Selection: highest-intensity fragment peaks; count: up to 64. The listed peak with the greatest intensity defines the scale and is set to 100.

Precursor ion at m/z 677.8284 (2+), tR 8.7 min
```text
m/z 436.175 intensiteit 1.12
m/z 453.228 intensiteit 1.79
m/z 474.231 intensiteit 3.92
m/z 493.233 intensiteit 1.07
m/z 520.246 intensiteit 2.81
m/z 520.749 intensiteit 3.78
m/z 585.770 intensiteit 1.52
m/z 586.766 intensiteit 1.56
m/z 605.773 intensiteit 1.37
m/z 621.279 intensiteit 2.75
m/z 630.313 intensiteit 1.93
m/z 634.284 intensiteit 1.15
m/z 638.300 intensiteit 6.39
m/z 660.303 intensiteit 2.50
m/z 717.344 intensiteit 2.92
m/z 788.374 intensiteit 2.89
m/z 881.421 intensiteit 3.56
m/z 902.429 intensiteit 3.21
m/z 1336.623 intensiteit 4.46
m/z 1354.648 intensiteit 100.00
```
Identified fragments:
mz,ion
474.231,y4
630.313,y6
717.344,y7
788.374,y8
902.429,y9
520.246,y10^2
585.770,y11^2
621.279,y12^2
453.228,b4
638.300,b6
881.421,b9
Peptide: IAMHNASGVPSDR
Reliability: firm, 99%
Precursor error: -2.7 ppm
Matched intensity: 22%
Bond coverage: 8 of 12
Protein: Malate dehydrogenase (mdh, B2UKY5)
Location: 139-151
Taxon: Akkermansia muciniphila
Precursor neutral mass: 1353.642 Da
Cleavage: one end was not made by the enzyme
Stretches of unproven order: G8-V9, P10-R13

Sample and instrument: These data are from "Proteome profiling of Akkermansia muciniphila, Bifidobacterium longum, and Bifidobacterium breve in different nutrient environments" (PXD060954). organism=Akkermansia muciniphila ATCC BAA-835. Conditions of this sample: strain: ATCC BAA-835; treatment: monoculture; medium: BHI base medium; material: cell pellet; time: 24 h. Peptides were produced with trypsin as the protease. The mass spectrometer used for acquisition was timsTOF Pro.